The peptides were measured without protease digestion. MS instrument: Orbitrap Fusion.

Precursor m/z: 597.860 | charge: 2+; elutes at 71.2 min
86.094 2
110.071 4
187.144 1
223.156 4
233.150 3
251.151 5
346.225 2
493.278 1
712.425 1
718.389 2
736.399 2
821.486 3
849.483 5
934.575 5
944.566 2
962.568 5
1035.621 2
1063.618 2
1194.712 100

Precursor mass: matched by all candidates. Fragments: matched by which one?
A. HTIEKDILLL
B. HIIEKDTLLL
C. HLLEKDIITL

HLLEKDIITL (C). b and y ions matched in the spectrum: 1 for A, 5 for B and 8 for C.

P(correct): 99%
Annotated peaks: y2 = 233.150 | y8 = 944.566 | b2 = 251.151 | b4 = 493.278 | b6 = 736.399 | b7 = 849.483 | b8 = 962.568 | b9 = 1063.618 | b3-18 = 346.225 | b6-18 = 718.389 | a2 = 223.156 | a7 = 821.486 | a8 = 934.575 | a9 = 1035.621 | precursor = 1194.712 | immonium H = 110.071